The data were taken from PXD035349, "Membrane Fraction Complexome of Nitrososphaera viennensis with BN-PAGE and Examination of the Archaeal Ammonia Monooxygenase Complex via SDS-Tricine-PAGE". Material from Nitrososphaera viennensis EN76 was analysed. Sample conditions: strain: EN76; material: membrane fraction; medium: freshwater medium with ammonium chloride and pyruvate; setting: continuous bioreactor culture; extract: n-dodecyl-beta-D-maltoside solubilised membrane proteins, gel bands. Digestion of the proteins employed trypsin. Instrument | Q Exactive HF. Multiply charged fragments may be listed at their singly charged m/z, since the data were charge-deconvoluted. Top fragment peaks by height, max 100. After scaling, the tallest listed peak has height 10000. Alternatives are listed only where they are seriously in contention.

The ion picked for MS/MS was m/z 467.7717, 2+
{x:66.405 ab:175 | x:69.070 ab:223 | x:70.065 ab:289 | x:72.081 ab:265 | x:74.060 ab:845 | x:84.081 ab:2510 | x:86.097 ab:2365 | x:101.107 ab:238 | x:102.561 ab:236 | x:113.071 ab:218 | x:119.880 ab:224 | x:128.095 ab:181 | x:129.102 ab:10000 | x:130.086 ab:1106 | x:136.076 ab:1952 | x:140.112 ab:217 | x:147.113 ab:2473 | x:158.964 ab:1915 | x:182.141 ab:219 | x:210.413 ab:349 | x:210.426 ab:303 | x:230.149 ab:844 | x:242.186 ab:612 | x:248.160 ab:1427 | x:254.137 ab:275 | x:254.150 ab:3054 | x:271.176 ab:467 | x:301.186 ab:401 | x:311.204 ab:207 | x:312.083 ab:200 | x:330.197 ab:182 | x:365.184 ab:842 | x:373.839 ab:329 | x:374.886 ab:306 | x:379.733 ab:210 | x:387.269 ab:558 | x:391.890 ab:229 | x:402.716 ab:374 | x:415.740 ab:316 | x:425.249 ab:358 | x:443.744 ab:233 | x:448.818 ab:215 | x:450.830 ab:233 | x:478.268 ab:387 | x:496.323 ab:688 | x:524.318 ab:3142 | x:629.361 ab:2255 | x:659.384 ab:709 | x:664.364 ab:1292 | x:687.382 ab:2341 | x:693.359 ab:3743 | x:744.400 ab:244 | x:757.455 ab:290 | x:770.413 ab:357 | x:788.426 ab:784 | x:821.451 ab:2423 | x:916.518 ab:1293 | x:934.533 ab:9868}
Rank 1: IKSQIM(ox)AK
Assignment confidence: confident
Close rivals: none found
Mods: oxidation on M6; Molecular formula: C40H75N11O12S; Monoisotopic mass: 933.5317 Da; Precursor mass error: -3.1 ppm; Matched intensity: 60%; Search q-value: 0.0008; Source protein: Putative peptidase M50 (NVIE_006490, A0A060HH13); Precursor neutral mass: 933.529 Da
Annotation: 84.081 [Imm-K-NH3], 86.097 [Imm-L/I], 101.107 [Imm-K], 129.102 [y1-H2O], 130.086 [y1-NH3], 147.113 [y1], 242.186 [b2], 301.186 [y3-CH4SO], 311.204 [b3-H2O], 365.184 [y3], 402.716 [y7-NH3²⁺], 478.268 [y4], 629.361 [y6-CH4SO], 693.359 [y6], 757.455 [y7-CH4SO], 788.426 [b7], 821.451 [y7], 934.533 [prec]